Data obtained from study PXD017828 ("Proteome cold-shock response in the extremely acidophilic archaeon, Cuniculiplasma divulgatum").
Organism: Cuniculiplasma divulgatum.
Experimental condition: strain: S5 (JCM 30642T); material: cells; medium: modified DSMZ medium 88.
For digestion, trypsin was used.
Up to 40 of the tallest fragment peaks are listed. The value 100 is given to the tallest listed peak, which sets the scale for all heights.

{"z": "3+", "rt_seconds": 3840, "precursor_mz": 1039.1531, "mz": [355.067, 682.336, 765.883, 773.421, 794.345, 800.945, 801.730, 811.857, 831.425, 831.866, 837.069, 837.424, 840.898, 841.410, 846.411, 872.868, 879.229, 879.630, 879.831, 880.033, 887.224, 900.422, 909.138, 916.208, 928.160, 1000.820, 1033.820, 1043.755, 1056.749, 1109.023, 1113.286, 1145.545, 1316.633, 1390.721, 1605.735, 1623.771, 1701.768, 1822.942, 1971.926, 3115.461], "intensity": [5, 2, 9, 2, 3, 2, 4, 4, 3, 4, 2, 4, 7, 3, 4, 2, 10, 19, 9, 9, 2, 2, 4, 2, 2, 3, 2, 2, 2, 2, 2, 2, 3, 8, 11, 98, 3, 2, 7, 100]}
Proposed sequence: NESIVNHQIDSMNAFVATPDNPDSLMQK, probability 0.60
Neutral mass: 3114.437 Da
Peaks accounted for: 900.422 b_16(2+), 1316.633 y_12, 1971.926 b_18, 3115.461 parent